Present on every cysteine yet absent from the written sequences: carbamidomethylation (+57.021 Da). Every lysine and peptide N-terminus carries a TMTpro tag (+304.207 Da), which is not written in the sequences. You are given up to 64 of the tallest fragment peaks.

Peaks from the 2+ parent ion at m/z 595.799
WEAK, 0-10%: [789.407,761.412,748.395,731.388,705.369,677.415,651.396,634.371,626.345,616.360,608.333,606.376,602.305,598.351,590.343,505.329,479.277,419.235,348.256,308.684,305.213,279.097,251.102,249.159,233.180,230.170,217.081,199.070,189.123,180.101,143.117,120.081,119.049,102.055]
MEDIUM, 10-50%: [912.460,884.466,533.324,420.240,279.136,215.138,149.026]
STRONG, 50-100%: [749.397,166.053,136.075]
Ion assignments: 166.05 y1+; 279.14 y2+; 420.24 b1+; 533.32 b2+; 634.37 b3+; 749.40 b4+; 912.46 b5+; 102.06 y1-CH4SO+; 215.14 y2-CH4SO+; 616.36 b3-H2O+; 731.39 b4-H2O+; 505.33 a2+; 606.38 a3+; 884.47 a5+; 199.07 int. TD-H2O; 217.08 int. TD; 251.10 int. DY-CO; 279.10 int. DY; 136.08 imm Y; 305.21 intact tag
Call: DLTDYLM[+15.9949]
Conf.: 0.99
Calculated monoisotopic mass: 1189.5861 Da
Precursor neutral mass: 1189.583 Da
Cleavage: one end was not made by the enzyme

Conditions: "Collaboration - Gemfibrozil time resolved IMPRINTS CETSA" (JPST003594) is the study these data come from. Source organism: Homo sapiens. Sample details: strain: PC3; fraction: 8. For digestion, trypsin was used. Mass spectrometer Q Exactive, fragmentation HCD.